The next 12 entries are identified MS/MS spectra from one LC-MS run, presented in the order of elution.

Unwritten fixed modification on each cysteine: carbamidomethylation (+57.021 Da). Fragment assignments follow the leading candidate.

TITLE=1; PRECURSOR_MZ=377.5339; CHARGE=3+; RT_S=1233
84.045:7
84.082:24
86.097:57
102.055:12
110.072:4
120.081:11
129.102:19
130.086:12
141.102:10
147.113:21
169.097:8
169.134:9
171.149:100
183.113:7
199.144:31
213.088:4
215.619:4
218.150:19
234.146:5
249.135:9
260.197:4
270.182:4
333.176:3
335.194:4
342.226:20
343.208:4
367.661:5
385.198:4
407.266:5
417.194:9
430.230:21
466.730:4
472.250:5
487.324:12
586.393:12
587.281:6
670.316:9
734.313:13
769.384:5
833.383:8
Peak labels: [(84.082, "imm K-NH3"), (110.072, "imm H"), (129.102, "y1-H2O+"), (130.086, "y1-NH3+"), (147.113, "y1+"), (171.149, "a2+"), (199.144, "b2+"), (234.146, "y2+"), (335.194, "y3+"), (367.661, "y6++"), (385.198, "y7-CH4SO++"), (417.194, "y7++"), (466.730, "y8++"), (472.250, "y4+"), (587.281, "y5+"), (670.316, "y6-CH4SO+"), (734.313, "y6+"), (769.384, "y7-CH4SO+"), (833.383, "y7+")]
Ranked matches:
#1 VVVVM[Oxidation]DHTSK (99%)

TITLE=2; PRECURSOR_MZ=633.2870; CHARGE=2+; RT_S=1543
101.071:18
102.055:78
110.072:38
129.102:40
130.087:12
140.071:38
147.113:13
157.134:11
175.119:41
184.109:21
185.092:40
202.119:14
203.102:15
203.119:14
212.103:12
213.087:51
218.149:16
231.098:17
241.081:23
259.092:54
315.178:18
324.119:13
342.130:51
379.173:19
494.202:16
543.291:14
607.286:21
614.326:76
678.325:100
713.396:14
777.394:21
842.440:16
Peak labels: [(102.055, "a1+"), (175.119, "y1+"), (203.102, "a2+"), (213.087, "b2-H2O+"), (231.098, "b2+"), (241.081, "int(EE-H2O)"), (259.092, "int(EE)"), (315.178, "y3-CH4SO+"), (342.130, "b3-H2O+"), (379.173, "y3+"), (494.202, "y4+"), (543.291, "y5-CH4SO+"), (607.286, "y5+"), (614.326, "y6-CH4SO+"), (678.325, "y6+"), (713.396, "y7-CH4SO+"), (777.394, "y7+"), (842.440, "y8-CH4SO+")]
Ranked matches:
#1 ETEEVALDGM[Oxidation]R (99%)

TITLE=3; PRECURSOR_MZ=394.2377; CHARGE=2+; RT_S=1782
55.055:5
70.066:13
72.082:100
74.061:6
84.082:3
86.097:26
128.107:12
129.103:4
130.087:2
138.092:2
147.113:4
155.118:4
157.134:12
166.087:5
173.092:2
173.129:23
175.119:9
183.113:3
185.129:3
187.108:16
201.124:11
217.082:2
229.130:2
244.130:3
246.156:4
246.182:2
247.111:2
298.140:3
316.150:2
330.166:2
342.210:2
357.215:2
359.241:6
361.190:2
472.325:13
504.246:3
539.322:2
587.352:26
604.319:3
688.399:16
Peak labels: [(72.082, "imm V"), (74.061, "imm T"), (86.097, "imm L/I"), (157.134, "int(IA-CO)"), (173.129, "a2+"), (175.119, "y1+"), (183.113, "b2-H2O+"), (185.129, "int(IA)"), (201.124, "b2+"), (217.082, "int(TD)"), (229.130, "y2-NH3+"), (246.156, "y2+"), (298.140, "b3-H2O+"), (316.150, "b3+"), (330.166, "int(TDL)"), (342.210, "y3-NH3+"), (359.241, "y3+"), (472.325, "y4+"), (587.352, "y5+"), (688.399, "y6+")]
Ranked matches:
#1 VTDLIAR (99%)

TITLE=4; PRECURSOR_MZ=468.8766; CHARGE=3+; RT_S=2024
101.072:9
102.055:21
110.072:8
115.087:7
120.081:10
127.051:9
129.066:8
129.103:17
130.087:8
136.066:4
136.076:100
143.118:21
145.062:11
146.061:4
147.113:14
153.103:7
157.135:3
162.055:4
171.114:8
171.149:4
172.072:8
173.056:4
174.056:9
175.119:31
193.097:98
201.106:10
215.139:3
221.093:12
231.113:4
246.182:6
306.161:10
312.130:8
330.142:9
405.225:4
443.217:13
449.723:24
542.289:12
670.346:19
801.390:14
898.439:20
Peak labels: [(101.072, "imm Q"), (110.072, "imm H"), (136.076, "imm Y"), (145.062, "int(DG-CO)"), (172.072, "int(GN)"), (173.056, "int(DG)"), (175.119, "y1+"), (193.097, "a2+"), (221.093, "b2+"), (306.161, "y2+"), (443.217, "y3+"), (449.723, "y7++"), (542.289, "y4+"), (670.346, "y5+"), (801.390, "y6+"), (898.439, "y7+")]
Ranked matches:
#1 GYDGNPMQVHMR (99%)

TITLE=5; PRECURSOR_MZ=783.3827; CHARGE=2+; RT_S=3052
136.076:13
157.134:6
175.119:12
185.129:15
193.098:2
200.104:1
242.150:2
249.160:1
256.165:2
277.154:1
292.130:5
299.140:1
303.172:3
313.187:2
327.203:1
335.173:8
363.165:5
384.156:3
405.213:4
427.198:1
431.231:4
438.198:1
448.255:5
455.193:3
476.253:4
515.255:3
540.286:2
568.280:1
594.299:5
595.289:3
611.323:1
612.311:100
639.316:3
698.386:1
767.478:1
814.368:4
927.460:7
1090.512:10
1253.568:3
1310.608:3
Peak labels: [(136.076, "imm Y"), (157.134, "a2+"), (175.119, "y1+"), (185.129, "b2+"), (200.104, "int(AAG)"), (249.160, "int(YL-CO)"), (256.165, "b3+"), (277.154, "int(YL)"), (292.130, "int(AGY)"), (313.187, "b4+"), (363.165, "int(AAGY)"), (384.156, "int(GYY)"), (438.198, "int(DPPQ)"), (448.255, "a5+"), (455.193, "int(AGYY)"), (476.253, "b5+"), (515.255, "y4+"), (594.299, "y5-H2O+"), (595.289, "y5-NH3+"), (611.323, "a6+"), (612.311, "y5+"), (639.316, "b6+"), (814.368, "y7+"), (927.460, "y8+"), (1090.512, "y9+"), (1253.568, "y10+"), (1310.608, "y11+")]
Ranked matches:
#1 IAAGYYLSDPPQDR (99%)

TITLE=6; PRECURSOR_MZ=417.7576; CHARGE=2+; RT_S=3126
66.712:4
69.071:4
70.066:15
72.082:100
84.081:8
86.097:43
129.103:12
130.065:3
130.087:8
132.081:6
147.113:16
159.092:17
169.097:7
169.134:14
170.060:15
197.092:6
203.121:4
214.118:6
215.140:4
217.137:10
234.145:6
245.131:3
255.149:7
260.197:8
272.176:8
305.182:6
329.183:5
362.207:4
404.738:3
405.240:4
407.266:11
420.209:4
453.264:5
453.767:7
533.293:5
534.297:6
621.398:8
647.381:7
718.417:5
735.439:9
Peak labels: [(72.082, "imm V"), (84.081, "imm K-NH3"), (86.097, "imm L/I"), (129.103, "y1-H2O+"), (130.087, "y1-NH3+"), (147.113, "y1+"), (197.092, "b2-NH3+"), (214.118, "b2+"), (215.140, "int(TI)"), (260.197, "y2+"), (329.183, "int(NTI)"), (362.207, "int(TIF)"), (407.266, "y3+"), (621.398, "y5+"), (718.417, "y6-NH3+"), (735.439, "y6+")]
Ranked matches:
#1 VNTIFLK (99%)

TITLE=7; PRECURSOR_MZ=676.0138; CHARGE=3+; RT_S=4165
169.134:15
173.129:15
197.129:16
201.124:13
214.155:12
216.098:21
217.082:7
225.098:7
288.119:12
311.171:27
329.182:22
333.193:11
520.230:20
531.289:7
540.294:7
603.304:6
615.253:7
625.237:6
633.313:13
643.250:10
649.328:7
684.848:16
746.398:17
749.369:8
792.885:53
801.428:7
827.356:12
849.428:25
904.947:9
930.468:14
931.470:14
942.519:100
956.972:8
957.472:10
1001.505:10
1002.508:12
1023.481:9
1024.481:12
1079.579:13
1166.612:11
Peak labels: [(169.134, "int(PV-CO)"), (173.129, "a2+"), (197.129, "int(PV)"), (201.124, "b2+"), (216.098, "int(SQ)"), (217.082, "int(SE)"), (225.098, "int(SH)"), (288.119, "int(SEA)"), (311.171, "b3-H2O+"), (329.182, "b3+"), (520.230, "y4+"), (540.294, "y9++"), (633.313, "y5+"), (649.328, "y11++"), (684.848, "y12++"), (746.398, "y6+"), (749.369, "y13++"), (792.885, "y14++"), (849.428, "y15++"), (904.947, "y16-NH3++"), (942.519, "y8+"), (956.972, "y17++"), (957.472, "y17++ M+1"), (1079.579, "y9+"), (1166.612, "y10+")]
Ranked matches:
#1 LSQISEAMSHPVLLGQCR (99%)

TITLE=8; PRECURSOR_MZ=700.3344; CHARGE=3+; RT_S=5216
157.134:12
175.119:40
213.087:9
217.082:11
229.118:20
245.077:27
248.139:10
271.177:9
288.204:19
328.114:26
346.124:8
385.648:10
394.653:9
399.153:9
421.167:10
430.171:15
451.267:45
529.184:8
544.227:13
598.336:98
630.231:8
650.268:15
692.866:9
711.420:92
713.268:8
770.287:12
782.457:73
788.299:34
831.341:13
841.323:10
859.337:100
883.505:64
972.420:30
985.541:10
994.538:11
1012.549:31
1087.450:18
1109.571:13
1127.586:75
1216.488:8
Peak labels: [(175.119, "y1+"), (217.082, "int(DE-CO)"), (229.118, "int(LD)"), (245.077, "int(DE)"), (271.177, "y2-NH3+"), (288.204, "y2+"), (328.114, "int(DET-H2O)"), (346.124, "int(DET)"), (385.648, "b8-H2O++"), (394.653, "b8++"), (421.167, "b9-H2O++"), (430.171, "b9++"), (451.267, "y3+"), (529.184, "b5+"), (544.227, "b11++"), (598.336, "y4+"), (630.231, "b6+"), (650.268, "b13-H2O++"), (711.420, "y5+"), (713.268, "b7-H2O+"), (770.287, "b8-H2O+"), (782.457, "y6+"), (788.299, "b8+"), (831.341, "a9+"), (841.323, "b9-H2O+"), (859.337, "b9+"), (883.505, "y7+"), (972.420, "b10+"), (994.538, "y8-H2O+"), (1012.549, "y8+"), (1087.450, "b11+"), (1109.571, "y9-H2O+"), (1216.488, "b12+")]
Ranked matches:
#1 CSHGSTTGALDETALFYLR (98%)

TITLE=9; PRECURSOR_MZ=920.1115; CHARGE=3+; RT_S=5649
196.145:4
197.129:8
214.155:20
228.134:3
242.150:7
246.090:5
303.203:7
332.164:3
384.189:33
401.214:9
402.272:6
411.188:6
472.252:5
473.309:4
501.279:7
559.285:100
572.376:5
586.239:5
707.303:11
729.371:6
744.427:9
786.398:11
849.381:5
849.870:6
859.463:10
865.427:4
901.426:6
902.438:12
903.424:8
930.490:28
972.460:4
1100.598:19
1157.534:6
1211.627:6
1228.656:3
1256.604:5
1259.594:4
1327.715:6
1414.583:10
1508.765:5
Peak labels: [(214.155, "a2+"), (228.134, "int(VQ)"), (242.150, "b2+"), (303.203, "y3+"), (402.272, "y4+"), (411.188, "b4-NH3+"), (473.309, "y5+"), (572.376, "y6+"), (586.239, "b10-H2O++"), (707.303, "b12-H2O++"), (744.427, "y8+"), (849.381, "b15-H2O++"), (849.870, "b15-NH3++"), (930.490, "y10+"), (1100.598, "y12+"), (1211.627, "y13-NH3+"), (1228.656, "y13+"), (1327.715, "y14+"), (1414.583, "b12-NH3+")]
Ranked matches:
#1 QIADFCGMHELEVQGIADGDVAVGVK (90%)
Looks chimeric with: NM[Oxidation]ITGAAQMDGAILVVNAADGPMPQTR (3+, m/z 920.11): y4+ 501.279, y6+ 729.371, y7+ 786.398, y8+ 901.426, y9+ 972.460, y11+ 1157.534, y12+ 1256.604

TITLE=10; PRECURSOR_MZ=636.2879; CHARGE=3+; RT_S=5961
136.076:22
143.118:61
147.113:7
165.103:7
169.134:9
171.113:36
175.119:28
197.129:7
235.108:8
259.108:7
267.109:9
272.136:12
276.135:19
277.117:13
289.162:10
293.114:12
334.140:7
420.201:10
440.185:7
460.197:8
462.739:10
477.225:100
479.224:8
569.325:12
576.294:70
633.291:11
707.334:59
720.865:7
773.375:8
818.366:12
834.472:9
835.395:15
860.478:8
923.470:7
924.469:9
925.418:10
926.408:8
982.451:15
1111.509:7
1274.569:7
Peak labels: [(136.076, "imm Y"), (143.118, "a2+"), (171.113, "b2+"), (175.119, "y1+"), (259.108, "int(FE-H2O)"), (272.136, "y2-NH3+"), (276.135, "int(FQ)"), (277.117, "int(FE)"), (289.162, "y2+"), (293.114, "int(EY)"), (334.140, "int(ADF)"), (420.201, "y3+"), (440.185, "int(FEY)"), (460.197, "y4-NH3+"), (477.225, "y4+"), (576.294, "y5+"), (633.291, "b6+"), (707.334, "y6+"), (818.366, "y7-NH3+"), (835.395, "y7+"), (1111.509, "y9+"), (1274.569, "y10+")]
Ranked matches:
#1 AVADFEYEFQMVGMNR (99%)

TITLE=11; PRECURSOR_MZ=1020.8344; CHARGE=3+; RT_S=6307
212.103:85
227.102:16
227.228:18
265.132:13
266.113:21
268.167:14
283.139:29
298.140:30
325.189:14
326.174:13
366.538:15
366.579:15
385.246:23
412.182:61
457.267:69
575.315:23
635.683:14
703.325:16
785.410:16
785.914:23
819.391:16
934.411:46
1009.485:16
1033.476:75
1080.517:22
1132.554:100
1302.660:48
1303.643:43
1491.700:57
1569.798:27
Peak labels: [(212.103, "b2+"), (227.102, "int(EP)"), (265.132, "b3-H2O+"), (266.113, "b3-NH3+"), (268.167, "int(PGL)"), (283.139, "b3+"), (298.140, "int(PAE)"), (325.189, "int(PGLG)"), (412.182, "b4+"), (575.315, "y5+"), (785.410, "y15++"), (785.914, "y15++ M+1"), (819.391, "y7+"), (934.411, "y8+"), (1033.476, "y9+"), (1132.554, "y10+"), (1302.660, "y12+"), (1491.700, "b15+"), (1569.798, "y15+")]
Ranked matches:
#1 NPAEPVDGHFALGDAPGLGIVVDEDELASR (90%)

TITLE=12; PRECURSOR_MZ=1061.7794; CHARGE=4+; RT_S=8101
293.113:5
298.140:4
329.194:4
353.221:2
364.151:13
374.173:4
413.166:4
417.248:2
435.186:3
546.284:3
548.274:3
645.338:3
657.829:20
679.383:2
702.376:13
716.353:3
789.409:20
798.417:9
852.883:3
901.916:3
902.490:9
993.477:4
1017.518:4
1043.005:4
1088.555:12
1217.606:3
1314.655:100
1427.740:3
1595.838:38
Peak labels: [(293.113, "int(YE)"), (298.140, "int(PEA)"), (353.221, "int(ALPA)"), (364.151, "int(AYE)"), (374.173, "b3+"), (413.166, "int(PEAD)"), (417.248, "y3+"), (435.186, "int(AYEA)"), (546.284, "y4+"), (657.829, "y12++"), (702.376, "y6+"), (789.409, "y7+"), (798.417, "y15++"), (901.916, "b16++"), (902.490, "y8+"), (1017.518, "y9+"), (1043.005, "b19-NH3++"), (1088.555, "y10+"), (1217.606, "y11+"), (1314.655, "y12+"), (1427.740, "y13+"), (1595.838, "y15+")]
Ranked matches:
#1 IEMVNGETWKEGDDVVVTVAYEALPAIPEADLSGVELER (90%)

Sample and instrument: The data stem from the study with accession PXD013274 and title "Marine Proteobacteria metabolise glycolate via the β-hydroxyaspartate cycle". The analysed material came from Paracoccus denitrificans PD1222. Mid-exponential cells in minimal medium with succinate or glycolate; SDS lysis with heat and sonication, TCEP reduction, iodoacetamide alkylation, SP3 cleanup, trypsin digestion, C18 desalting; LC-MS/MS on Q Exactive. Experimental condition: strain: PD1222; material: cells; time: mid-exponential phase; extract: SDS lysate, tryptic peptides (SP3). The protein sample was treated with trypsin for digestion. Source instrument: Q Exactive.